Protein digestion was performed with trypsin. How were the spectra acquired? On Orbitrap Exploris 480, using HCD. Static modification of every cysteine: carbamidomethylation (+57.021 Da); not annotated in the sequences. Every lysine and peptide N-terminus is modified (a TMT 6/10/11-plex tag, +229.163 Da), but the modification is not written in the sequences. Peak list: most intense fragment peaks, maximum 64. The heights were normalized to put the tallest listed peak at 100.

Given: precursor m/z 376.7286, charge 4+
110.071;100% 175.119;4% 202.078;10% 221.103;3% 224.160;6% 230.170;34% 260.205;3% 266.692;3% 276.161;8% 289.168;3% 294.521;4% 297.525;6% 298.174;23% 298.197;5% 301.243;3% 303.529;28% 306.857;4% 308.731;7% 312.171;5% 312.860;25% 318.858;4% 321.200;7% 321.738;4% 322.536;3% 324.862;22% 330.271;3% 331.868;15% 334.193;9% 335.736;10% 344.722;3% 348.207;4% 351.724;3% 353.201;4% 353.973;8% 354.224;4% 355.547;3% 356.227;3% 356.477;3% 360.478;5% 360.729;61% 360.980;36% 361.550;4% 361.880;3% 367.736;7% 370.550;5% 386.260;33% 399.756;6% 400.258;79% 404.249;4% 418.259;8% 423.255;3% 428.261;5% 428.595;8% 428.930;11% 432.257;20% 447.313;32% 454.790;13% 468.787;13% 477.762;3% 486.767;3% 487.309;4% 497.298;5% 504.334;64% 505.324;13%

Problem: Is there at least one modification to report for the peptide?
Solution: Yes, the peptide is modified: oxidation on M1.

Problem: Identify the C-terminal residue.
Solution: That is lysine (K).

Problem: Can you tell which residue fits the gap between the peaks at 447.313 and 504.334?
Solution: The step is 57.021; glycine (G) has residue mass 57.021 and matches it.

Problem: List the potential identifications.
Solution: M[Oxidation]KEHGAK
Posterior probability: 0.85

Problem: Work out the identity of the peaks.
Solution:
110.071: immonium H
224.160: y2^2
230.170: tag ion
321.200: y4^2
334.193: b4^3
353.201: b5^3
360.729: parent-CH4SO^4
360.980: parent-CH4SO^4 iso1
367.736: b2^2
423.255: b3-H2O^2
432.257: b3^2
447.313: y2
487.309: y3-NH3
504.334: y3